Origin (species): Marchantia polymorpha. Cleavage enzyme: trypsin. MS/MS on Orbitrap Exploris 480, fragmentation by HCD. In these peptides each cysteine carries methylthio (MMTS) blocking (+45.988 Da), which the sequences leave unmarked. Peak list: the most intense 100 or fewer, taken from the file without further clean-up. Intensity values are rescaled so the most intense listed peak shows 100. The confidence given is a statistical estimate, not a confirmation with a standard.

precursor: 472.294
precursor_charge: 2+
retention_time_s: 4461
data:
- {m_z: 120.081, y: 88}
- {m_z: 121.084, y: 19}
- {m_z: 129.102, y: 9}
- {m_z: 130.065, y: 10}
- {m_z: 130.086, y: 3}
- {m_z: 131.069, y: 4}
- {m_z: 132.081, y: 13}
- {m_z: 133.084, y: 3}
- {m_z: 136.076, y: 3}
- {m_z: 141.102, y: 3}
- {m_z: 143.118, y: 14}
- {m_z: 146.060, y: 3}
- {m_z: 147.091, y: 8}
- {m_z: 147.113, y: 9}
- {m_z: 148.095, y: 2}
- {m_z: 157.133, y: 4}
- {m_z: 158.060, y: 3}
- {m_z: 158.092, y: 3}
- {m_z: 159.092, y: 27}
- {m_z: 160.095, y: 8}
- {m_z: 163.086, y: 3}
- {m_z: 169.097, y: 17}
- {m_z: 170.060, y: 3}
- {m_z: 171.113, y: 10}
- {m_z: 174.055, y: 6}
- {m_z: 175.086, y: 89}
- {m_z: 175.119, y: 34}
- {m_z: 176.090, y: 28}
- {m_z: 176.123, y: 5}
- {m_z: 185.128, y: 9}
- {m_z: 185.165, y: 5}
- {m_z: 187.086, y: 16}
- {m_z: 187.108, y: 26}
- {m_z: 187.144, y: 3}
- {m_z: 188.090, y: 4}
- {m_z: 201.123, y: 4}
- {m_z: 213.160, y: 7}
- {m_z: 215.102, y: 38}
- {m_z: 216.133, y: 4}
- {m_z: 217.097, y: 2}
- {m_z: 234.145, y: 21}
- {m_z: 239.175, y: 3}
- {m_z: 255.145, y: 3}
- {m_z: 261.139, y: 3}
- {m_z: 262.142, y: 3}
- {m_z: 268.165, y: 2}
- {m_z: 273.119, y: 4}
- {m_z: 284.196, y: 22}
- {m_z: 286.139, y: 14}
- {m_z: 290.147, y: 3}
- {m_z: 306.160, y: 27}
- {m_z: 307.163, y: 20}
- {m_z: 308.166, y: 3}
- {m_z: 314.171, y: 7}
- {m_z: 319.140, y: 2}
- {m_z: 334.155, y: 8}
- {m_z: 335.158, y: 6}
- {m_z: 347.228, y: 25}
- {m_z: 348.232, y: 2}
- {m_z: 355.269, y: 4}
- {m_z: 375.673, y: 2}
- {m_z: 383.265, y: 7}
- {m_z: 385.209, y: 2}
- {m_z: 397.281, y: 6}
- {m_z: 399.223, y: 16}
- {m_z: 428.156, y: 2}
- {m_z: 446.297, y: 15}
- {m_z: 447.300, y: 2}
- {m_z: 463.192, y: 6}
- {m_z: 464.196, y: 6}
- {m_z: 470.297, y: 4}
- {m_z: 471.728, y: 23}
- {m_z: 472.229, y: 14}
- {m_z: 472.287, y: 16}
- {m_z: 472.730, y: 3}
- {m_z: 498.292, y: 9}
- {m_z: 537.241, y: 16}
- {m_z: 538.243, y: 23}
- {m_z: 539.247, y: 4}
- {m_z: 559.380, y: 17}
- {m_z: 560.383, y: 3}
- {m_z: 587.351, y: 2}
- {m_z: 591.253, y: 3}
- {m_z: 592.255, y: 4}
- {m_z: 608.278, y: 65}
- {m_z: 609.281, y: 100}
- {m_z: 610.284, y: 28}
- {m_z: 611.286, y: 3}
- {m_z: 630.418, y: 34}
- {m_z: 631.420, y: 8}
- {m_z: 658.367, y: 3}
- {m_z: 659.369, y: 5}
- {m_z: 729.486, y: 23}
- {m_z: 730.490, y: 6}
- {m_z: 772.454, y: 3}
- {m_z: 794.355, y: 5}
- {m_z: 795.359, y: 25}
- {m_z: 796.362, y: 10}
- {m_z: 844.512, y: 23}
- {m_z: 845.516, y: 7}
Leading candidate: VDVALVLSK, near certain, 99%
PTMs: none; Chemical formula: C43H78N10O13; Explained intensity: 28%; Bonds covered: 8 of 8; Observed mass: 942.573 Da; Termini: one end was not made by the enzyme
Interpreted peaks:
y1-H2O: 129.102
y1-NH3: 130.086
y1: 147.113
a2: 187.108
b2: 215.102
y2-H2O: 216.133
y2: 234.145
VAL internal: 284.196
DVA internal: 286.139
b3: 314.171
y3: 347.228
y3 isotope: 348.232
VALV internal: 383.265
b4: 385.209
ALVL internal: 397.281
DVAL internal: 399.223
y4: 446.297
y4 isotope: 447.300
a5: 470.297
b5: 498.292
y5: 559.380
y5 isotope: 560.383
y6: 630.418
y6 isotope: 631.420
y7: 729.486
y7 isotope: 730.490
y8: 844.512
y8 isotope: 845.516